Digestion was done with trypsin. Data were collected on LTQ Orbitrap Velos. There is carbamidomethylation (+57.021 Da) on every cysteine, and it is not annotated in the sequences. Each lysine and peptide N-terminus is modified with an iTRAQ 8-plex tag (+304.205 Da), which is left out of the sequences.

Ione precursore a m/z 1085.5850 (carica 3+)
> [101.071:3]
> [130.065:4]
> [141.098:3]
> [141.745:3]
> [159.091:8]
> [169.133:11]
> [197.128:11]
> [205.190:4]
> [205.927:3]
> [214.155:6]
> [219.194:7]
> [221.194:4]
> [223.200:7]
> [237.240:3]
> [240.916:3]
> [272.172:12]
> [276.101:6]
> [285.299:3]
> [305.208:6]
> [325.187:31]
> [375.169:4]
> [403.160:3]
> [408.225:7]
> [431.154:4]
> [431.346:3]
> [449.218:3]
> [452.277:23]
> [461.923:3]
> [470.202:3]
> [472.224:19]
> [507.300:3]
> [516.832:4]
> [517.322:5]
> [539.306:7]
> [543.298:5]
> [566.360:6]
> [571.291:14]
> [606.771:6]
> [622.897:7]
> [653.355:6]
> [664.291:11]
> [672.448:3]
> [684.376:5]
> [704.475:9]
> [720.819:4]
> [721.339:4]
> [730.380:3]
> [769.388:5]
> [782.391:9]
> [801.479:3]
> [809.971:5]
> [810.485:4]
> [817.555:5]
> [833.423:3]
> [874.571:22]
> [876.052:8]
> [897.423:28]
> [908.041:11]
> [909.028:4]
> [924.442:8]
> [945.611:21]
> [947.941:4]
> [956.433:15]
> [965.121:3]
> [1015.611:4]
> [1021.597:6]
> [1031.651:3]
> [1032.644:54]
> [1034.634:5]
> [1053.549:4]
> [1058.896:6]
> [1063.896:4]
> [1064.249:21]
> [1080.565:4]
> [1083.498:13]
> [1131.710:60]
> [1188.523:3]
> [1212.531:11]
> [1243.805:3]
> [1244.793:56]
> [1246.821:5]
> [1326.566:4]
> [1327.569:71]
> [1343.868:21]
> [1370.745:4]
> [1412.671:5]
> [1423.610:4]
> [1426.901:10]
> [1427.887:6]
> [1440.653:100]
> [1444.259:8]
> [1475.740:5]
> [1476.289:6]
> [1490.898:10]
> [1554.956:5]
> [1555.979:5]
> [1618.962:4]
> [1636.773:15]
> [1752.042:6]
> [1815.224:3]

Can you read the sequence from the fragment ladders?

The precursor ion (m/z 1085.5850, charge 3+) has a neutral mass of 3253.733 Da.

y ions, from the C-terminus, starting at water plus a proton (19.018):
y2 272.172: +253.154 = a mass that would fit P + R
y3 704.475: +432.303 = K(+304.21)
y4 817.555: +113.080 = L/I
y5 874.571: +57.016 = G
y6 945.611: +71.040 = A
y7 1032.644: +87.033 = S
y8 1131.710: +99.066 = V
y9 1244.793: +113.083 = L/I
y10 1343.868: +99.075 = V
y11 1490.898: +147.030 = M(+15.99)
y12 1618.962: +128.064 = Q
From: last y ion; to: whole peptide (MH+); difference: 1635.78 = residues not identified by this step

We read the b series from the N-terminus, starting from a proton (1.007):
b1 452.277: +451.270 = F with the terminal +304.21
b2 539.306: +87.029 = S
b3 653.355: +114.049 = N
b4 782.391: +129.036 = E
b5 897.423: +115.032 = D
b6 1083.498: +186.075 = W
b7 1212.531: +129.033 = E
b8 1327.569: +115.038 = D
b9 1440.653: +113.084 = L/I
b11 1636.773: +196.120 = a mass that would fit P + V

That gives FSNEDWEDL[196.120 Da]QM[+15.9949]VLVSAGLK[253.154 Da]; these steps do not settle the rest. L = Leu or Ile.

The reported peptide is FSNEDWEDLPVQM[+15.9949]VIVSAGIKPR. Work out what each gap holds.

The gap of 196.120 is PV, calculated 196.121.
The gap of 253.154 is PR, calculated 253.154.
Whole peptide: calculated 3253.727 Da, measured 3253.733.

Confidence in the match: 0.99
Fragment matches: y2 at 272.172, y3 at 704.475, y4 at 817.555, y5 at 874.571, y6 at 945.611, y7 at 1032.644, y7++ at 516.832, y8 at 1131.710, y8++ at 566.360, y9 at 1244.793, y9++ at 622.897, y10 at 1343.868, y11 at 1490.898, y12 at 1618.962, y12++ at 809.971, y14++ at 908.041, b1 at 452.277, b2 at 539.306, b3 at 653.355, b4 at 782.391, b5 at 897.423, b6 at 1083.498, b7 at 1212.531, b8 at 1327.569, b9 at 1440.653, b11 at 1636.773, y7-NH3 at 1015.611, y11-CH4SO at 1426.901, y12-CH4SO at 1554.956, y12-NH3++ at 801.479, b9-NH3 at 1423.610, p-CH4SO+++ at 1064.249, int. PV-CO at 169.133, int. PV at 197.128, int. QM[+15.9949] at 276.101, int. PVQ at 325.187, int. VQM[+15.9949] at 375.169, int. EDW at 431.154, int. PVQM[+15.9949] at 472.224, int. PVQM[+15.9949]V at 571.291, int. PVQM[+15.9949]VI at 684.376, Imm-Q at 101.071, Imm-W at 159.091